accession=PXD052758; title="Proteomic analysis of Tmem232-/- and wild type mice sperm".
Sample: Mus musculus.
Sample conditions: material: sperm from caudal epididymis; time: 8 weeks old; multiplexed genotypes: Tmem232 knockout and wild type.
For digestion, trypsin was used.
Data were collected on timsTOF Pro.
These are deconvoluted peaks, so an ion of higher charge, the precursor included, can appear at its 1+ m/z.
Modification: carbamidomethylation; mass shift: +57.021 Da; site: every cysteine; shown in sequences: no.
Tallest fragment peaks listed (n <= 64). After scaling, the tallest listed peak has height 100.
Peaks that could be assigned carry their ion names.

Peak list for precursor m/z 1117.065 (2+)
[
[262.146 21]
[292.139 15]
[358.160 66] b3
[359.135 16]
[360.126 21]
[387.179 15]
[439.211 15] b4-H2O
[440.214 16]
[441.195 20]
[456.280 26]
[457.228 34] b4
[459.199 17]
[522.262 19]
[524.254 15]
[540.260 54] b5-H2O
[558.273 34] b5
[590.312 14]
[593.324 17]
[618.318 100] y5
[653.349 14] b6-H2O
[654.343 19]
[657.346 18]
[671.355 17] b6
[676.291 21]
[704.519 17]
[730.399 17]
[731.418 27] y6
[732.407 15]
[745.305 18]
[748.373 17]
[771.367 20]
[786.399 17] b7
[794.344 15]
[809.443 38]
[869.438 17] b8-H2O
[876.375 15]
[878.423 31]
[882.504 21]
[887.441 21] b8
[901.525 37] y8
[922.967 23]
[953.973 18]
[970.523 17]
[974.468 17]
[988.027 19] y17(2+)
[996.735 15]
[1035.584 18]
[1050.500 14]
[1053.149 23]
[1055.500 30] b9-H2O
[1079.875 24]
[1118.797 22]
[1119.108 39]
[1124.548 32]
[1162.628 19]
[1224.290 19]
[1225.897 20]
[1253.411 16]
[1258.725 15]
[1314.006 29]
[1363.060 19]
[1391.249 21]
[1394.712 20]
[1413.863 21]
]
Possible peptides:
- EEVVTIDTWMQGLLKPTCL (almost certain)
Modifications: only the fixed ones
Calculated monoisotopic mass: 2232.1170 Da
Matched intensity: 34%
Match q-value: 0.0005
Measured neutral mass: 2232.115 Da